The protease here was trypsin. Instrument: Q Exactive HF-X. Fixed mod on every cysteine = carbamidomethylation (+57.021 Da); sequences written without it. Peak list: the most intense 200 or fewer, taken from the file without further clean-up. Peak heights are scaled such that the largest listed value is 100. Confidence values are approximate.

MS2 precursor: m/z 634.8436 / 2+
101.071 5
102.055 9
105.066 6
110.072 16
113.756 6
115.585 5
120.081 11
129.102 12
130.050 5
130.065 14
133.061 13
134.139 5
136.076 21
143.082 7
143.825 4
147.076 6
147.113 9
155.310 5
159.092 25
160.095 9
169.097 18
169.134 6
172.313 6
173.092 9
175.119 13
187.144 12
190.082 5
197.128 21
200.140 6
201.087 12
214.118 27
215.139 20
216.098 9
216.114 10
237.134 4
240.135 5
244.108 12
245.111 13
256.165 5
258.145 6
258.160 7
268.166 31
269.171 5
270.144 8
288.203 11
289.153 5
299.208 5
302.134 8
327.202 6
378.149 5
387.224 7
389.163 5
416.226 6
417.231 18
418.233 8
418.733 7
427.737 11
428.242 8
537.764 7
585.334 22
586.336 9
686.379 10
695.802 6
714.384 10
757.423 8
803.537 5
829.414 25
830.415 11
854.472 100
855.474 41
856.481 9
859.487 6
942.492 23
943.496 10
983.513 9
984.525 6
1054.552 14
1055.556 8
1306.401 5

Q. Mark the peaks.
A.
y8+ 854.47
y8+ 13C 855.47
b3-H2O+ 268.17
y5+ 585.33
b2-H2O+ 197.13
b2+ 215.14
y10+ 1054.55
y1+ 175.12
a2+ 187.14
y8++ 427.74
y2+ 288.20
y6+ 686.38
y5+ 13C 586.34
y9+ 983.51
y8+ 13C2 856.48
immonium E 102.06
internal TAE 302.13
internal PAT 270.14
y8++ 13C 428.24
y7+ 757.42
y10+ 13C 1055.56
y9+ 13C 984.53
b3-H2O+ 13C 269.17

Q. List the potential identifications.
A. LTAEPATPAELR
Probability correct: 99%